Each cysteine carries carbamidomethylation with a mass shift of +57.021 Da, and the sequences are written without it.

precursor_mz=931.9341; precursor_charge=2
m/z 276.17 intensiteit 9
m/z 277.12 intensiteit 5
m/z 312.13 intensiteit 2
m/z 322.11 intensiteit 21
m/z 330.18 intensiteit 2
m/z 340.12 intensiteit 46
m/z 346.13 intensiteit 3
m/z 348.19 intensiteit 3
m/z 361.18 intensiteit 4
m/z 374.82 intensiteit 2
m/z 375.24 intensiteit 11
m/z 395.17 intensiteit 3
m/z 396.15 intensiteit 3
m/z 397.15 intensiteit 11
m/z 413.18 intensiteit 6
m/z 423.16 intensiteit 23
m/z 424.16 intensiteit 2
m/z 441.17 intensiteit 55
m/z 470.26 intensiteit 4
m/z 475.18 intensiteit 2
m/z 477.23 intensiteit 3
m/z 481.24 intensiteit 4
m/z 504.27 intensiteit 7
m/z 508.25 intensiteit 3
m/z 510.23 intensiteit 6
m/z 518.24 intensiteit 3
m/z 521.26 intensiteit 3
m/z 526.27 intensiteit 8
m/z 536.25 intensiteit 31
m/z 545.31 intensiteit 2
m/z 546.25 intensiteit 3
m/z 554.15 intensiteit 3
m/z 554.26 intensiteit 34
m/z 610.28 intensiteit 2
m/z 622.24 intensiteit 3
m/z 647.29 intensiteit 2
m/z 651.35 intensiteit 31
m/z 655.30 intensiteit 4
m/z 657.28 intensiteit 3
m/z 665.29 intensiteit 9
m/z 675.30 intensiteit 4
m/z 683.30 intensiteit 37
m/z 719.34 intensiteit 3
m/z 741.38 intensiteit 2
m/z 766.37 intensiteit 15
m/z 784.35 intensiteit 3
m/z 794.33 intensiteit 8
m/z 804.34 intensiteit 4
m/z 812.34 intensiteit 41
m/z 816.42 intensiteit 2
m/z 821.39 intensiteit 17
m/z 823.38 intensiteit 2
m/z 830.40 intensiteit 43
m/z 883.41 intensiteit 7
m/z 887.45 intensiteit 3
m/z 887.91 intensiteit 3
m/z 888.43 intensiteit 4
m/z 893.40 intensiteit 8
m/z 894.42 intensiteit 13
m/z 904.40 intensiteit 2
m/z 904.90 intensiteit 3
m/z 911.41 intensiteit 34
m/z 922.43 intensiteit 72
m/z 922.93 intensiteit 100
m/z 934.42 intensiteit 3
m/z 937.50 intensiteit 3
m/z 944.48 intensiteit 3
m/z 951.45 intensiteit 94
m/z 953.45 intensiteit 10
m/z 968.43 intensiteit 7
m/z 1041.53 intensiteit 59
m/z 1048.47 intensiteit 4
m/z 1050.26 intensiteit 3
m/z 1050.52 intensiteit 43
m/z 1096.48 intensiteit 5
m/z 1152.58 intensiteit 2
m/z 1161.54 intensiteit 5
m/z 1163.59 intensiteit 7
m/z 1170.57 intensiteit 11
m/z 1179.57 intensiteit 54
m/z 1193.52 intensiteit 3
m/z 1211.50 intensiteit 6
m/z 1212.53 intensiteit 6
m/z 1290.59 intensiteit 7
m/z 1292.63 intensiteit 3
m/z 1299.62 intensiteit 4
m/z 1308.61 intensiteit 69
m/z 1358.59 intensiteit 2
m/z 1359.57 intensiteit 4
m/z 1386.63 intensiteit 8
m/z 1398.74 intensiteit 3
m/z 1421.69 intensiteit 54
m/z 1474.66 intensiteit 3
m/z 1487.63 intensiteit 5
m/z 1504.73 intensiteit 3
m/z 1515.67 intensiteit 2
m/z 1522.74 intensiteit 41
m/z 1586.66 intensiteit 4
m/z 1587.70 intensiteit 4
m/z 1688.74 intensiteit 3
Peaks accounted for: y2 at 276.17, internal FE at 277.12, a3 at 312.13, b3-18 at 322.11, b3 at 340.12, y3 at 375.24, a4 at 413.18, b4-18 at 423.16, b4 at 441.17, y4 at 504.27, b5-18 at 536.25, b5 at 554.26, y5 at 651.35, b6-18 at 665.29, b6 at 683.30, y6 at 766.37, a7 at 784.35, b7-18 at 794.33, b7 at 812.34, y14-18^2+ at 821.39, y14^2+ at 830.40, a8 at 883.41, y15^2+ at 887.91, b8-18 at 893.40, y7 at 894.42, b8 at 911.41, precursor-18^2+ at 922.43, precursor-17^2+ at 922.93, y8-17 at 934.42, y8 at 951.45, b9 at 968.43, y9 at 1050.52, b10 at 1096.48, y10 at 1179.57, y11-18 at 1290.59, y11 at 1308.61, b12 at 1358.59, y12 at 1421.69, b13 at 1487.63, y13-18 at 1504.73, y13 at 1522.74
Likeliest peptide: SDHTLEEVGQDFEVTR via the M+1 peak
Probability correct: 90%
Calculated monoisotopic mass: 1860.8490 Da
Matched intensity: 79%
Measured neutral mass: 1861.854 Da (M+1 peak)
Residues the ladder does not order: T15-R16
Probably mixed in: SIFESEEPGGPSTAIDAR, charge 2, m/z 931.94; its peaks: b3 at 348.19, y3 at 361.18, b4 at 477.23, y10 at 944.48, y11 at 1041.53, y12 at 1170.57, y13 at 1299.62

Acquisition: Taxonomy: Myxococcus xanthus DK 1622. Sample details: strain: DK1622 background; material: cells. The protease here was trypsin. MS instrument: Orbitrap Exploris 480 | fragmentation: HCD.